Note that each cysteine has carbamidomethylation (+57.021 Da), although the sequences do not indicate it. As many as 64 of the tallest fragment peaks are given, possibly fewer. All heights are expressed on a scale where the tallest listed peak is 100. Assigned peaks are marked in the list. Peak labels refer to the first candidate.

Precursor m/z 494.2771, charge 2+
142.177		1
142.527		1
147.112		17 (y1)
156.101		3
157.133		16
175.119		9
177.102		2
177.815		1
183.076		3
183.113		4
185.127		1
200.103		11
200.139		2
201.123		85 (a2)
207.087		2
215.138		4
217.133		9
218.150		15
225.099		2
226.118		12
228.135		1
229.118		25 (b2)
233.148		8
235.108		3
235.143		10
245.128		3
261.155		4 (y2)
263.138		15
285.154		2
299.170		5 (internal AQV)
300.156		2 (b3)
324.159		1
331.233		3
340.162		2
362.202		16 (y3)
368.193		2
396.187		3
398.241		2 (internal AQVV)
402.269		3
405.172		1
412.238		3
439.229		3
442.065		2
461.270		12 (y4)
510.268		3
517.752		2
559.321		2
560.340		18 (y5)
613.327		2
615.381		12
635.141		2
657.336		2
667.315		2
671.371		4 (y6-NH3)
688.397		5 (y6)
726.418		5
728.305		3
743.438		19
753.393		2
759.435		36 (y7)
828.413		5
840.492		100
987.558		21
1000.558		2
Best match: DIAQVVTNK (99%)
Modifications: none | Monoisotopic mass: 986.5397 Da | Error: -0.0 ppm | Matched intensity: 40% | Bond coverage: 7 of 8 | Observed mass: 986.540 Da | Order taken from the database: D1-I2

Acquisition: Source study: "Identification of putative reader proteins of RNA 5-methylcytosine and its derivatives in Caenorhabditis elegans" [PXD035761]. The sample was sourced from Caenorhabditis elegans. Experimental condition: material: whole worm lysate, RNA bait pulldown; time: gravid adult; medium: NGM plates with E. coli HB101. Cleaved with trypsin. MS used: Q Exactive. Charge deconvolution was applied to those fragments whose charge was readable.